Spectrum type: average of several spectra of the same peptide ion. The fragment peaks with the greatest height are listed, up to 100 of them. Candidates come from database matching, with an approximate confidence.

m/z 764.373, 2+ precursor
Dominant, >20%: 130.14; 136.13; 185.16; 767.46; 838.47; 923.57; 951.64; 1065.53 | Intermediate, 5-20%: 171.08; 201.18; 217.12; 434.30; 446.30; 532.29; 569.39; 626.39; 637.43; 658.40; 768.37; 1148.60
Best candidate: SDLM(+15.99)NIAMTTLSSK
Probability correct: 0.90
Molecular formula: C62H110N16O24S2; Calculated mass: 1526.7320 Da; Explained intensity: 62%; Order not fixed by the main ion series: S1-M4, M8-T10, L11-K14
Peaks accounted for:
434.30  y(4)+
767.46  y(7)+
838.47  y(8)+
951.64  y(9)+
1065.53  y(10)+
130.14  y(1)-NH3+
217.12  y(2)-NH3+
185.16  b(2)-H2O+
768.37  y(7)+ iso1

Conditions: The sample originates from Zea mays. Ions fragmented via HCD. Fragment m/z values are accurate only to about 0.5.